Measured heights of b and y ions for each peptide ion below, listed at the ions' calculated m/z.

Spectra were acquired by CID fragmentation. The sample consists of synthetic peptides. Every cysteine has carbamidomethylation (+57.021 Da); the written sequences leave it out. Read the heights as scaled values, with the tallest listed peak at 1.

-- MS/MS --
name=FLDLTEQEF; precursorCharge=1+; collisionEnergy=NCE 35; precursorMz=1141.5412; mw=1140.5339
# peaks
376.187 | 0.04 = b_3
423.187 | 0.03 = y_3
489.271 | 0.01 = b_4
552.230 | 0.04 = y_4
590.318 | 0.08 = b_5
653.278 | 0.09 = y_5
719.361 | 0.18 = b_6
766.362 | 0.05 = y_6
847.420 | 0.34 = b_7
881.389 | 0.04 = y_7
976.462 | 1.00 = b_8
994.473 | 0.02 = y_8

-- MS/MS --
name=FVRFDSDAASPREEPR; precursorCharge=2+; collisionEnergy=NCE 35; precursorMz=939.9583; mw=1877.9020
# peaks
272.172 | 0.11 = y_2
401.214 | 0.07 = y_3
403.245 | 0.05 = b_3
506.762 | 0.03 = y_9^2+
530.257 | 0.05 = y_4
550.314 | 0.03 = b_4
607.792 | 0.03 = y_11^2+
665.341 | 0.96 = b_5
675.333 | 0.01 = b_12^2+
738.839 | 0.03 = y_13^2+
739.855 | 0.03 = b_13^2+
752.373 | 0.05 = b_6
783.411 | 0.07 = y_6
804.376 | 0.19 = b_14^2+
816.890 | 0.03 = y_14^2+
852.902 | 0.55 = b_15^2+
866.424 | 0.03 = y_15^2+
867.400 | 1.00 = b_7
870.443 | 0.04 = y_7
1009.474 | 0.04 = b_9
1012.517 | 0.86 = y_9
1096.506 | 0.05 = b_10
1127.544 | 0.04 = y_10
1214.576 | 0.53 = y_11
1329.603 | 0.03 = y_12
1349.660 | 0.08 = b_12
1476.671 | 0.01 = y_13
1478.702 | 0.09 = b_13
1607.745 | 0.15 = b_14

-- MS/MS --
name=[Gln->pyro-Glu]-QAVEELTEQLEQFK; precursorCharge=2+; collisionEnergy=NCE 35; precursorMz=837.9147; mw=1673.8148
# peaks
282.145 | 0.05 = b_3
294.181 | 0.27 = y_2
411.187 | 0.08 = b_4
422.240 | 0.37 = y_3
461.237 | 0.03 = y_7^2+
511.761 | 0.02 = y_8^2+
540.230 | 0.32 = b_5
551.282 | 0.82 = y_4
568.303 | 0.09 = y_9^2+
632.825 | 0.04 = y_10^2+
653.314 | 0.44 = b_6
664.366 | 0.46 = y_5
697.346 | 0.18 = y_11^2+
746.880 | 0.04 = y_12^2+
754.362 | 0.41 = b_7
782.399 | 0.09 = y_13^2+
792.425 | 0.49 = y_6
883.404 | 0.11 = b_8
921.468 | 0.44 = y_7
1011.463 | 0.15 = b_9
1022.515 | 0.69 = y_8
1124.547 | 1.00 = b_10
1135.599 | 0.25 = y_9
1253.590 | 0.43 = b_11
1264.642 | 0.09 = y_10
1381.648 | 0.08 = b_12
1528.717 | 0.33 = b_13

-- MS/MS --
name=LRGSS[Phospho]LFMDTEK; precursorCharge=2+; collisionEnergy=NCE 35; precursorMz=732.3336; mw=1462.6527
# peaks
270.192 | 0.15 = b_2
276.155 | 0.11 = y_2
327.214 | 0.04 = b_3
347.668 | 0.02 = b_6^2+
377.203 | 1.00 = y_3
385.673 | 0.02 = y_6^2+
414.246 | 0.06 = b_4
442.215 | 0.02 = y_7^2+
486.722 | 0.08 = b_8^2+
492.230 | 0.32 = y_4
525.714 | 0.03 = y_8^2+
544.236 | 0.16 = b_9^2+
569.230 | 0.05 = y_9^2+
581.244 | 0.07 = b_5
594.760 | 0.06 = b_10^2+
597.741 | 0.11 = y_10^2+
623.271 | 0.49 = y_5
659.281 | 0.12 = b_11^2+
675.792 | 0.14 = y_11^2+
694.328 | 0.17 = b_6
770.339 | 0.47 = y_6
841.397 | 0.23 = b_7
883.423 | 0.55 = y_7
972.437 | 0.30 = b_8
1050.421 | 0.07 = y_8
1087.464 | 0.69 = b_9
1137.453 | 0.04 = y_9
1188.512 | 0.04 = b_10
1194.475 | 0.29 = y_10
1317.554 | 0.21 = b_11

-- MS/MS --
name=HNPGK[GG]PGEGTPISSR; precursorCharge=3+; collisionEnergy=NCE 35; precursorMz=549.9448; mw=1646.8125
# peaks
252.109 | 0.42 = b_2
280.164 | 0.12 = y_5^2+
324.664 | 0.14 = b_5^2+
330.687 | 0.02 = y_6^2+
349.162 | 0.09 = b_3
373.191 | 0.05 = b_6^2+
401.701 | 0.07 = b_7^2+
406.183 | 0.06 = b_4
452.230 | 0.01 = y_9^2+
462.267 | 0.15 = y_4
466.223 | 0.54 = b_8^2+
494.733 | 0.12 = b_9^2+
500.757 | 0.92 = y_10^2+
545.257 | 0.02 = b_10^2+
559.320 | 1.00 = y_5
621.826 | 0.03 = y_11^2+
648.321 | 0.48 = b_5
650.326 | 0.09 = b_12^2+
660.367 | 0.10 = y_6
693.842 | 0.07 = b_13^2+
698.863 | 0.89 = y_13^2+
717.389 | 0.40 = y_7
737.358 | 0.03 = b_14^2+
745.374 | 0.01 = b_6
755.884 | 0.18 = y_14^2+
802.395 | 0.03 = b_7
846.432 | 0.04 = y_8
903.453 | 0.04 = y_9
1000.506 | 0.16 = y_10
1089.507 | 0.04 = b_10